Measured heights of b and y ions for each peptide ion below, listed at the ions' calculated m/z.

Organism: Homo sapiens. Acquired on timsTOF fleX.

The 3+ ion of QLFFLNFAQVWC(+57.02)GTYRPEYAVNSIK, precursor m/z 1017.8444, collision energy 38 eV
829.40 / 69 [y14²⁺]
910.48 / 59 [b7]
922.44 / 100 [y15²⁺]
971.98 / 99 [y16²⁺]
981.52 / 33 [b8]
1016.50 / 56 [b16²⁺]
1020.54 / 69 [y9]
1036.01 / 79 [y17²⁺]
1071.53 / 75 [y18²⁺]
1129.55 / 88 [b18²⁺]
1145.06 / 59 [y19²⁺]
1202.08 / 87 [y20²⁺]
1258.62 / 31 [y21²⁺]

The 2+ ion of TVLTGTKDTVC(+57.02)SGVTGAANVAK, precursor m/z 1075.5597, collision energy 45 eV
887.49 / 69 [y10]
917.49 / 26 [b9]
974.53 / 24 [y11]
1016.56 / 26 [b10]
1176.59 / 100 [b11]

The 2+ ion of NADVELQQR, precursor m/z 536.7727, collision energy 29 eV
642.31 / 22 [b6]
673.36 / 48 [y5]
770.37 / 68 [b7]
887.46 / 100 [y7]
898.43 / 24 [b8]
958.50 / 94 [y8]

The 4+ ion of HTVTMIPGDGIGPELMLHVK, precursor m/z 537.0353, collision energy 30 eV
505.24 / 69 [b10²⁺]
703.34 / 71 [b14²⁺]
869.49 / 94 [y7]
904.48 / 99 [y17²⁺]
966.54 / 43 [y8]
1009.48 / 33 [b10]
1023.57 / 100 [y9]
1193.67 / 56 [y11]

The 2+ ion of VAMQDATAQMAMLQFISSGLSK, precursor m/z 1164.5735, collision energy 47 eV
717.32 / 8 [b7]
838.47 / 25 [y8]
916.42 / 68 [b9]
966.53 / 100 [y9]
1047.46 / 65 [b10]
1079.61 / 41 [y10]
1118.50 / 37 [b11]
1210.65 / 22 [y11]
1249.54 / 17 [b12]
1281.69 / 53 [y12]

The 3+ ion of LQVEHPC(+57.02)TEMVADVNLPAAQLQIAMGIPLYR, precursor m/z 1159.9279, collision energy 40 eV
849.47 / 49 [y7]
862.39 / 63 [b15²⁺]
918.93 / 63 [b16²⁺]
920.50 / 55 [y8]
1033.59 / 23 [y9]
1038.50 / 54 [b19²⁺]
1077.59 / 49 [y20²⁺]
1159.07 / 100 [b21²⁺]
1161.64 / 50 [y10]
1307.69 / 22 [y24²⁺]

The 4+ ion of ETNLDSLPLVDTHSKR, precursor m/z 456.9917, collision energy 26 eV
573.25 / 91 [b5]
583.34 / 38 [y10²⁺]
743.38 / 100 [y6]
842.45 / 21 [y7]
955.53 / 46 [y8]
1052.58 / 88 [y9]

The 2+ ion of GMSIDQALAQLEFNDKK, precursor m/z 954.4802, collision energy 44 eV
703.31 / 100 [b7]
887.43 / 36 [b9]
893.47 / 83 [y7]
1015.49 / 62 [b10]
1021.53 / 89 [y8]
1092.57 / 78 [y9]

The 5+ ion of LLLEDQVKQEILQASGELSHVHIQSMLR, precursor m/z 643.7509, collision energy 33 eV
811.46 / 13 [b7]
832.93 / 94 [y15²⁺]
884.48 / 56 [y7]
896.96 / 49 [y16²⁺]
939.55 / 100 [b8]
953.50 / 77 [y17²⁺]
983.55 / 43 [y8]
1010.04 / 49 [y18²⁺]
1120.60 / 38 [y9]
1196.65 / 31 [b10]
1207.64 / 61 [y10]

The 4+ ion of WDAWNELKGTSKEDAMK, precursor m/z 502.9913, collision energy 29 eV
721.35 / 93 [y6]
773.37 / 41 [b13²⁺]
802.32 / 97 [b6]
808.39 / 44 [y7]
966.46 / 18 [y9]
1094.55 / 90 [y10]
1100.52 / 100 [b9]

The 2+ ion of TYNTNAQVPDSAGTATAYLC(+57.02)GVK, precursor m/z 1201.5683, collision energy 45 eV
892.42 / 26 [b8]
911.47 / 81 [y8]
982.50 / 55 [y9]
1140.57 / 79 [y11]
1211.61 / 100 [y12]

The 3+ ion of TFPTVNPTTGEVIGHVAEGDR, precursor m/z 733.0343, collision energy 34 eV
826.41 / 25 [y16²⁺]
840.40 / 32 [y8]
875.94 / 32 [y17²⁺]
926.46 / 17 [y18²⁺]
953.48 / 24 [y9]
954.48 / 23 [b19²⁺]
974.99 / 100 [y19²⁺]
1052.55 / 18 [y10]

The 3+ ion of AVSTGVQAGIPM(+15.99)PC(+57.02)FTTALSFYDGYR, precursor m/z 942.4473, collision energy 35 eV
884.48 / 55 [b10]
907.39 / 14 [y7]
971.43 / 65 [y16²⁺]
981.54 / 62 [b11]
1020.48 / 90 [y8]
1027.97 / 49 [y17²⁺]
1056.48 / 58 [y18²⁺]
1091.52 / 100 [y9]
1092.00 / 84 [y19²⁺]
1128.57 / 36 [b12]
1192.56 / 30 [y10]

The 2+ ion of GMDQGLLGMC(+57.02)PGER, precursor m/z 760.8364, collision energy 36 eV
432.15 / 45 [b4]
458.24 / 24 [y4]
715.34 / 73 [b7]
772.37 / 100 [b8]
806.33 / 11 [y7]
903.41 / 38 [b9]
919.41 / 97 [y8]
1032.50 / 44 [y9]
1063.44 / 22 [b10]
1089.52 / 39 [y10]